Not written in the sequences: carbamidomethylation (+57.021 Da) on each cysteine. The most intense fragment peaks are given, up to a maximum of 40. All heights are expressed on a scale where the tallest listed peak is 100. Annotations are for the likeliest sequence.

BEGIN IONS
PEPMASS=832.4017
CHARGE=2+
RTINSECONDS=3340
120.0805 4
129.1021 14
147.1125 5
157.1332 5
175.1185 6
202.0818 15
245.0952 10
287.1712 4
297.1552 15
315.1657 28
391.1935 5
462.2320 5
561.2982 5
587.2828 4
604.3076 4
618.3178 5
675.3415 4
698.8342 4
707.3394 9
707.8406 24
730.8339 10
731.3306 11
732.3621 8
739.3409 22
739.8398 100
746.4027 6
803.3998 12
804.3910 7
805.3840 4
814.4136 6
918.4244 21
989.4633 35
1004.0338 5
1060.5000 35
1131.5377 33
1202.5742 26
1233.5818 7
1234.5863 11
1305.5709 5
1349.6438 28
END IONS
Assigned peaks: 1060.5000 (y11), 989.4633 (y10), 1131.5377 (y12), 1349.6438 (y14), 315.1657 (b3), 1202.5742 (y13), 918.4244 (y9), 202.0818 (b2), 297.1552 (b3-H2O), 129.1021 (y1-H2O), 803.3998 (y8), 732.3621 (y7), 147.1125 (y1), 462.2320 (b4), 618.3178 (y6), 120.0805 (imm. F), 587.2828 (b6-NH3), 287.1712 (a3), 604.3076 (b6), 675.3415 (b7)
ID: NSIFAAAADANSNQAAK [0.99]
Modified residues: none
Matched intensity: 54%
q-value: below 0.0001
From protein: Sec translocon accessory complex subunit YajC (yajC, A0A414ZZ88)
Residues: 93-109
Organism: Bacteroides intestinalis
Observed mass: 1662.789 Da
Stretches of unproven order: N1-S2, S12-A16

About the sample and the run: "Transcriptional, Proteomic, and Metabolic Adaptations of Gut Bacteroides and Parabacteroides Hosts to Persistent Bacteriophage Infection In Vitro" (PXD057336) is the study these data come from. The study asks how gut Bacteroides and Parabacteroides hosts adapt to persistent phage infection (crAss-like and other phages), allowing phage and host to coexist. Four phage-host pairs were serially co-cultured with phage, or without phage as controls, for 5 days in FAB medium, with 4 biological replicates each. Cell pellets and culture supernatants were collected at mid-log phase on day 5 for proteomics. Digest: trypsin. The peptide ions were fragmented by HCD; the mass spectrometer was Orbitrap Exploris 480.